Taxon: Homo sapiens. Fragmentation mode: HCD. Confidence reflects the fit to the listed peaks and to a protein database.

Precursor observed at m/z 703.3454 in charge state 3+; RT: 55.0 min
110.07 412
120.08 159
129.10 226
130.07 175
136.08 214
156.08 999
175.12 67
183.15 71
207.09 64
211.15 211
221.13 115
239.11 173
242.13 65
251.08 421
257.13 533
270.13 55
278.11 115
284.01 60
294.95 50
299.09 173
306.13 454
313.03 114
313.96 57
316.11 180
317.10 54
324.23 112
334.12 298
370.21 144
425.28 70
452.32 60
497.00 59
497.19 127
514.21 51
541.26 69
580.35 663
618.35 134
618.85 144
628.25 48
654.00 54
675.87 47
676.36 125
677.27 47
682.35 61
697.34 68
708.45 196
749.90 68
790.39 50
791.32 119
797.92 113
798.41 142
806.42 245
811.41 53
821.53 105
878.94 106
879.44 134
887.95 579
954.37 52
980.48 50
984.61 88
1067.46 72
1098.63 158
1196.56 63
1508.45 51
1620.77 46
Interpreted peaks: 110.07 is Imm-H | 120.08 is Imm-F | 136.08 is Imm-Y | 156.08 is y1 | 183.15 is internal PL-CO | 211.15 is internal PL | 239.11 is y2-H2O | 257.13 is y2 | 270.13 is b2-CH4SO | 278.11 is internal YN | 306.13 is a2 | 316.11 is b2-H2O | 324.23 is internal PLL | 334.12 is b2 | 370.21 is y3 | 425.28 is internal PLLT | 452.32 is internal LKPL | 497.19 is b3 | 514.21 is internal NFDH | 580.35 is y5 | 618.35 is y10++ | 618.85 is y10++ 13C | 675.87 is y11++ | 697.34 is prec-H2O+++ | 708.45 is y6 | 797.92 is y13-NH3++ | 806.42 is y13++ | 821.53 is y7 | 878.94 is y14-H2O++ | 879.44 is y14-NH3++ | 887.95 is y14++ | 1098.63 is y9
Top candidate: M[Oxidation]WYNFDHNYLKPLLTH
How sure: 0.99
Monoisotopic mass: 2106.9986 Da
Species: Homo sapiens
Precursor neutral mass: 2107.014 Da
Order not fixed by the main ion series: M1-W2, N4-F5, N8-Y9, P12-L13